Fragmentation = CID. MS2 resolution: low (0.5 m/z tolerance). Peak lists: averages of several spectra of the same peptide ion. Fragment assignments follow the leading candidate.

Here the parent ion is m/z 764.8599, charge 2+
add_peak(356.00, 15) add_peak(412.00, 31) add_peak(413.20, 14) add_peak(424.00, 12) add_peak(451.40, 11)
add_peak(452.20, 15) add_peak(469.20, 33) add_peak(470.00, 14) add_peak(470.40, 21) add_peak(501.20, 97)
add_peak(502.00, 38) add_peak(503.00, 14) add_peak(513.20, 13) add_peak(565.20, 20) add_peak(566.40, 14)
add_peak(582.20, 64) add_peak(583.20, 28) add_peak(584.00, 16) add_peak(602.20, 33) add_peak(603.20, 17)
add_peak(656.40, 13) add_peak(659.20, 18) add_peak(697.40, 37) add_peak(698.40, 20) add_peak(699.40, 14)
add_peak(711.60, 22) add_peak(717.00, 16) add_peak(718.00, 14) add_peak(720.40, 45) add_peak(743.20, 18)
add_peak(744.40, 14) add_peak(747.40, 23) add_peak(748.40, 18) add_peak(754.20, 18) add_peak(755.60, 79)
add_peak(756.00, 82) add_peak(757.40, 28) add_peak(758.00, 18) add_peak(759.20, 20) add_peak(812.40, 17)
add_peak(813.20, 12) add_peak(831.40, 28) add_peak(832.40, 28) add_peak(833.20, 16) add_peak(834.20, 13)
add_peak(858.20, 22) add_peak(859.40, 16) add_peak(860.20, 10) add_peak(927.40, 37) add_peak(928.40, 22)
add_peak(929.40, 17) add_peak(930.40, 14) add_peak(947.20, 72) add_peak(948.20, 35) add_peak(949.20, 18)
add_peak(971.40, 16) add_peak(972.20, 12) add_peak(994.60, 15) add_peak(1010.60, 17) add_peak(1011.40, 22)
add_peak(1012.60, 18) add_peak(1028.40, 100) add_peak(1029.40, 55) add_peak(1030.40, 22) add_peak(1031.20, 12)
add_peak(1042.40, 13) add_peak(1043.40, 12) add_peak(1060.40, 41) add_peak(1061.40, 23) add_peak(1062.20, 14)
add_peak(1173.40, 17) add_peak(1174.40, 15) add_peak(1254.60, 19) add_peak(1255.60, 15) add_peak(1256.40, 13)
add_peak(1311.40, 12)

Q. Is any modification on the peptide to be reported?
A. No.

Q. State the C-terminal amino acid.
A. Alanine [A].

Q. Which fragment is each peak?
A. 356.00 b3; 452.20 b4-NH3; 469.20 b4; 501.20 y5; 565.20 b5-NH3; 582.20 b5; 583.20 b5 isotope; 602.20 y6; 697.40 b6; 698.40 b6 isotope; 756.00 p-H2O 2+; 812.40 b7; 927.40 b8; 928.40 b8 isotope; 947.20 y9; 948.20 y9 isotope; 1011.40 b9-NH3; 1012.60 b9-NH3 isotope; 1028.40 b9; 1029.40 b9 isotope; 1042.40 y10-H2O; 1060.40 y10; 1061.40 y10 isotope; 1173.40 y11; 1174.40 y11 isotope; 1254.60 b11; 1255.60 b11 isotope

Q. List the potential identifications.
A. QINIIDDDTPEGQA
Chance of being right: 99%

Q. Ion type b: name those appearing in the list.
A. b3, b4, b5, b6, b7, b8, b9 and b11.

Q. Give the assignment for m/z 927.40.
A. Ion: b8. m/z: 927.40. Corresponds to the first 8 residues (QINIIDDD), charge 1+.